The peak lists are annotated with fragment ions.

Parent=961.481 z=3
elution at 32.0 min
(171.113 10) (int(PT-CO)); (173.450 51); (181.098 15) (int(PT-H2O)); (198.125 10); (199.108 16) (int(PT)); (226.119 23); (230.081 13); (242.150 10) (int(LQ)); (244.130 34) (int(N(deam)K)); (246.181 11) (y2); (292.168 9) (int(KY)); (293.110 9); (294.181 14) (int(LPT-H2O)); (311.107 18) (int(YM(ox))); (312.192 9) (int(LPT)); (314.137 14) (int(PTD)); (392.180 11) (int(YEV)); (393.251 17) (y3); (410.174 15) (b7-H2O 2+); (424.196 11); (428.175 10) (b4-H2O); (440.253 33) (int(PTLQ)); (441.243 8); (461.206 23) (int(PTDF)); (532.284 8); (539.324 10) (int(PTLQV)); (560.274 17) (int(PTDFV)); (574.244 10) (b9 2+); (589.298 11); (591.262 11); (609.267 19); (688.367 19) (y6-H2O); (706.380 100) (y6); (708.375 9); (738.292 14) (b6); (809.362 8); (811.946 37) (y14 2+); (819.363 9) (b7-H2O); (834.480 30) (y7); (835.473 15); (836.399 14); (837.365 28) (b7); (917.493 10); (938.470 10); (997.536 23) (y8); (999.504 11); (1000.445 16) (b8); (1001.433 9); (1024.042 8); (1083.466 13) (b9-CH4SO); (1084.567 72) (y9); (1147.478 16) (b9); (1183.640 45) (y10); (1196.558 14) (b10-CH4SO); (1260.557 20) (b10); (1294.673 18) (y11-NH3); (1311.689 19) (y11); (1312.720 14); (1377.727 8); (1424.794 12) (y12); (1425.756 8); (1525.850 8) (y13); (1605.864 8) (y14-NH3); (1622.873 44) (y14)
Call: DSN(deam)KYEVYM(ox)LPTLQVSYKPTDFVK [good]
Modified residues: deamidation on N3 and oxidation on M9; Elemental formula: C132H200N28O42S; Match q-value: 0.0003; From protein: Major outer membrane protein (HMPREF0397_1003, D5RCR8); Protein positions: 308-331; Species: Fusobacterium nucleatum; Observed mass: 2881.421 Da

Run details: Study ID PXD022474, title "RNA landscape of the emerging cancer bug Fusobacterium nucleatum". organism=Fusobacterium nucleatum subsp. nucleatum ATCC 23726. Conditions of this sample: strain: ATCC 23726. The digestion used trypsin. Fragmentation was carried out by HCD, with Orbitrap Fusion as the instrument.